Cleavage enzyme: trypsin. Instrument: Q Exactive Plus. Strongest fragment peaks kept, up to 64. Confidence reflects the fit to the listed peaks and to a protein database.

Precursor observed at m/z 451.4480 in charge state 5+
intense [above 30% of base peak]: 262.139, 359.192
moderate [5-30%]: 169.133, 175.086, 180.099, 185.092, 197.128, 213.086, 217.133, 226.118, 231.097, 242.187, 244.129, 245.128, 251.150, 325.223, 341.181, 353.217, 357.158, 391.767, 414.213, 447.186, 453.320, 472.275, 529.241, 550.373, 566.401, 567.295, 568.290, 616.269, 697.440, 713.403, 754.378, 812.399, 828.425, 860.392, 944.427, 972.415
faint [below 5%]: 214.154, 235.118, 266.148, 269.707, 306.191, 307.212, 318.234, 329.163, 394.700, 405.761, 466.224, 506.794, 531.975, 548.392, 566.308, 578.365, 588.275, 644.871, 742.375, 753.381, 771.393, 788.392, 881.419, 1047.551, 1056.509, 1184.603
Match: LKKPVPFSDYIHPVC[Carbamidomethyl]LPDK
How sure: 99%
Lower-ranked matches: none
PTMs: carbamidomethylation on C15; Molecular formula: C106H165N25O27S; Monoisotopic mass: 2252.2027 Da; Precursor error: +0.4 ppm; Share of listed intensity explained: 70%; Backbone bonds with an ion: 9 of 18
Explained peaks:
  262.139 y2
  359.192 y3
  180.099 y3(2+)
  472.275 y4
  828.425 y7
  242.187 b2
  566.401 b5
  405.761 b7(2+)
  506.794 b9(2+)
  644.871 b11(2+)
  713.403 b12(2+)
  244.129 y2-H2O
  341.181 y3-H2O
  548.392 b5-H2O
  169.133 int(PV-CO)
  185.092 int(PD-CO)
  197.128 int(PV)
  213.086 int(PD)
  217.133 int(PF-CO)
  235.118 int(HP)
  245.128 int(PF)
  251.150 int(IH)
  325.223 int(KPV)
  357.158 int(PVC[Carbamidomethyl])
  414.213 int(YIH)
  447.186 int(PFSD)
  453.320 int(KKPV)
  529.241 int(DYIH)
  567.295 int(PVC[Carbamidomethyl]LP)